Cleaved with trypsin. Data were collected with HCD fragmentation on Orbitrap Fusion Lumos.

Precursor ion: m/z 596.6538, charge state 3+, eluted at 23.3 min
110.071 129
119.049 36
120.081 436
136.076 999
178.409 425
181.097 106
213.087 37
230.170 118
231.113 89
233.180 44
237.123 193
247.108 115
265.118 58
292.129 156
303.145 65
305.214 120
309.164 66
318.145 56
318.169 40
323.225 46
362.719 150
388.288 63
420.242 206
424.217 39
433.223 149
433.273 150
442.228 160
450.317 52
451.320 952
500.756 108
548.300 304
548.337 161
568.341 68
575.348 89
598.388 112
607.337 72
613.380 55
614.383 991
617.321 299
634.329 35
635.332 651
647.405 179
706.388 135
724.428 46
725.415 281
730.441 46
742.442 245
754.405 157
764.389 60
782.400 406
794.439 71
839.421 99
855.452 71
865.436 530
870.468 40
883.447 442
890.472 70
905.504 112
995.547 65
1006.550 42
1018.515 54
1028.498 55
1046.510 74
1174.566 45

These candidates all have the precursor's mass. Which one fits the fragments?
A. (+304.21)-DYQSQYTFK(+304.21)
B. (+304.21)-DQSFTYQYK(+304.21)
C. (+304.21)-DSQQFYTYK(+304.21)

B

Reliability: near certain
Explained peaks: 120.081 imm F, 136.076 imm Y, 237.123 internal TY-28, 247.108 internal TY-18, 265.118 internal TY, 292.129 internal YQ, 305.214 cleaved tag, 420.242 b1, 451.320 y1, 548.300 b2, 607.337 a3, 614.383 y2, 617.321 b3-18, 635.332 b3, 724.428 y3-18, 725.415 y3-17, 742.442 y3, 754.405 a4, 764.389 b4-18, 782.400 b4, 855.452 a5, 865.436 b5-18, 883.447 b5, 905.504 y4, 1006.550 y5, 1018.515 a6, 1028.498 b6-18, 1046.510 b6, 1174.566 b7